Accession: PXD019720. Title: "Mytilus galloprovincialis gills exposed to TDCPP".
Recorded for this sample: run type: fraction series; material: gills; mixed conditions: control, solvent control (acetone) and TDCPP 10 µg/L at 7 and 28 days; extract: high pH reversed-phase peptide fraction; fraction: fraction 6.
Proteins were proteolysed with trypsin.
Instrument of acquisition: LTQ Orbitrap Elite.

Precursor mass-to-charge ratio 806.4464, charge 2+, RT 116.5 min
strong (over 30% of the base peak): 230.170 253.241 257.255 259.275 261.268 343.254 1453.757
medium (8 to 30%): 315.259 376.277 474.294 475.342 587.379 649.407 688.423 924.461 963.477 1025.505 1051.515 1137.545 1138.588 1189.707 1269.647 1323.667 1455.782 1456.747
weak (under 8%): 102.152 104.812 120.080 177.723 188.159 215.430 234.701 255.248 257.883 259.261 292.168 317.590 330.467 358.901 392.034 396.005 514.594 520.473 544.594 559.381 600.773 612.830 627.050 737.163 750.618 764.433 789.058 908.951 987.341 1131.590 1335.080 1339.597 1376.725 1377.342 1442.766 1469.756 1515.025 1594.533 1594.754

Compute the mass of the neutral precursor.
Taking the proton mass 1.00728 off the m/z and then multiplying by 2 gives 1610.878 Da.

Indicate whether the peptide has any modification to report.
Yes, report a TMT 6/10/11-plex tag on the N-terminus, carbamidomethylation on C5 and a TMT 6/10/11-plex tag on K10.

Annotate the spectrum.
cleaved tag: 230.170
b1+: 343.254
y4+: 649.407
b2+: 474.294
y9+: 1269.647
a1+: 315.259
y1+: 376.277
y7+: 1025.505
b6+: 963.477
b3+: 587.379
b8+: 1137.545
y8+: 1138.588
y6+: 924.461
b4+: 688.423
y2+: 475.342
a3+: 559.381
y5+: 764.433

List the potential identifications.
(tmt)-IMITC(cam)DSSVK(tmt), probability 99%

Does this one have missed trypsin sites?
None present.